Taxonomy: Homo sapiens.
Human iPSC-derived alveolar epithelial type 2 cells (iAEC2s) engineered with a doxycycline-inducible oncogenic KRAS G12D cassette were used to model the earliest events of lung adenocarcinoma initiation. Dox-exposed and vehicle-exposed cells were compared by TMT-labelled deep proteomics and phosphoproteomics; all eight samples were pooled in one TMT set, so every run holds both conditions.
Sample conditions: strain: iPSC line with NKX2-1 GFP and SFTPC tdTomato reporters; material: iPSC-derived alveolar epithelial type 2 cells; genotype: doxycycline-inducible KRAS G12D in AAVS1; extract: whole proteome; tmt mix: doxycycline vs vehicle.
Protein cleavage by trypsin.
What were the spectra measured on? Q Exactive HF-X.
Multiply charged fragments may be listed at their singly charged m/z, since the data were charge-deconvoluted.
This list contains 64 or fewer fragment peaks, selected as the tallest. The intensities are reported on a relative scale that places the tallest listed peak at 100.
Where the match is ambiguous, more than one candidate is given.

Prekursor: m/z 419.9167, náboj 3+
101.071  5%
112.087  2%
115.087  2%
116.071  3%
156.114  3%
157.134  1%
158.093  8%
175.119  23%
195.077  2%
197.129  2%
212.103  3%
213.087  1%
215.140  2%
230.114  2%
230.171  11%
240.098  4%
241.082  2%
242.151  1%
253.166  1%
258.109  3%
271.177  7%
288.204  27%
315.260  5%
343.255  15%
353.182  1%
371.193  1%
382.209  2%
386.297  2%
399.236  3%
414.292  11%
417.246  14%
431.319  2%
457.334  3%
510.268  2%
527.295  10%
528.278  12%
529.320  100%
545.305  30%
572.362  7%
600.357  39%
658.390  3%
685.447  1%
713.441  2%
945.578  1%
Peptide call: (tmt)-LADALQELR - high
Monoisotopic mass: 1256.7291 Da
Precursor error: -0.7 ppm
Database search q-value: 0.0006
From protein: Prelamin-A/C (LMNA, P02545)
Taxon: Homo sapiens
Observed mass: 1256.728 Da
Order not fixed by the main ion series: none
Annotated peaks:
b3: 529.320
b4: 600.357
y4: 545.305
y2: 288.204
y1: 175.119
b1: 343.255
y3: 417.246
y4-NH3: 528.278
intact tag: 230.171
b2: 414.292
y4-H2O: 527.295
y1-NH3: 158.093
y2-NH3: 271.177
a4: 572.362
a1: 315.260
immonium Q: 101.071
int(QE-H2O): 240.098
y5: 658.390
int(QE): 258.109
y3-H2O: 399.236
b5: 713.441
int(QE-CO): 230.114
immonium R-NH3: 112.087
a2: 386.297
int(LQE): 371.193
int(LQE-H2O): 353.182
a5: 685.447
int(LQ): 242.151